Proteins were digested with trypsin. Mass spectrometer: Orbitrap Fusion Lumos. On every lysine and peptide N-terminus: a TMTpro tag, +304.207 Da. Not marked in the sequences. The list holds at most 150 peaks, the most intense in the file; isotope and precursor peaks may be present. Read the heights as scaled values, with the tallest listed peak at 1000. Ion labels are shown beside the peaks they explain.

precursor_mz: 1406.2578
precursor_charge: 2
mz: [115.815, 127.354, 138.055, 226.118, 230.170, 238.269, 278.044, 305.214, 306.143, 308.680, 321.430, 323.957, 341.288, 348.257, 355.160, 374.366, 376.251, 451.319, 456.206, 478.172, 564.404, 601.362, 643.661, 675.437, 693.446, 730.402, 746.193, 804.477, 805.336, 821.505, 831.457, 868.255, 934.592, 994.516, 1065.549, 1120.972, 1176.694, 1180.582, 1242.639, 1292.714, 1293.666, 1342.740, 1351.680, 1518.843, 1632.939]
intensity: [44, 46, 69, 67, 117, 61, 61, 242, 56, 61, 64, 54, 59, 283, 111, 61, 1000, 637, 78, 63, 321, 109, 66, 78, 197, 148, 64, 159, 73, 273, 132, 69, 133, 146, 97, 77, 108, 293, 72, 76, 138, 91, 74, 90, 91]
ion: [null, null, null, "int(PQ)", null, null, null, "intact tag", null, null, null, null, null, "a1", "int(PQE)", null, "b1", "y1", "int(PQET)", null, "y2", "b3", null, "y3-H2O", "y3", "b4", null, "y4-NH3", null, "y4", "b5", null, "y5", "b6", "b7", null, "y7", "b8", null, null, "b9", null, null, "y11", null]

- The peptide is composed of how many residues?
  20 residues.

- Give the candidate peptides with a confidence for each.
  APQETYADIGGLDNQIQEIK
Conf.: 99%
Competing matches: n/a

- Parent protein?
  26S proteasome regulatory subunit 4 (Psmc1, P62192), residues 179 to 198.

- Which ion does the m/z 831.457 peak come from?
  m/z 831.457 is identified as b5, representing the first 5 residues (APQET), charge 1+.